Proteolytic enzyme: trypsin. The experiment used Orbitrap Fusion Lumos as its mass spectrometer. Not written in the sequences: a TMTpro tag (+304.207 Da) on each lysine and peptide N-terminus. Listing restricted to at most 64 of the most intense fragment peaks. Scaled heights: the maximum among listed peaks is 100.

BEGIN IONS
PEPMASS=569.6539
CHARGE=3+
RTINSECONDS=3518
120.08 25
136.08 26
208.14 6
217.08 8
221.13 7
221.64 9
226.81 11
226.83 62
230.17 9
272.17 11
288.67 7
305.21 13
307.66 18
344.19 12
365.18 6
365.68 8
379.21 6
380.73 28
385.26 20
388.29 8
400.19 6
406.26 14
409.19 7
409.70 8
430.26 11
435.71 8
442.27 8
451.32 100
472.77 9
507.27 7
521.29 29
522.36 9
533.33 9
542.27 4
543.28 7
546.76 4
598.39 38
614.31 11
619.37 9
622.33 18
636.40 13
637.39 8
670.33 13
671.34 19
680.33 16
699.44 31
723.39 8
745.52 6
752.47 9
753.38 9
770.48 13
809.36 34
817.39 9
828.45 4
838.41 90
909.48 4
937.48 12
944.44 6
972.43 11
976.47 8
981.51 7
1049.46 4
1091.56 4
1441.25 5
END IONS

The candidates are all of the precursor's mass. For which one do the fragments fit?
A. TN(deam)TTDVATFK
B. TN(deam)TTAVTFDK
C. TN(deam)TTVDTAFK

A. b and y ion matches: 10 for A, 5 for B and 8 for C.

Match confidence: near certain, 99%
Peaks accounted for:
120.08: Imm-F
217.08: internal N(deam)T
305.21: whole tag
406.26: b1
451.32: y1
521.29: b2
598.39: y2
622.33: b3
699.44: y3
723.39: b4
752.47: y4-H2O
770.48: y4
838.41: b5
909.48: a6
937.48: b6
1091.56: b8-H2O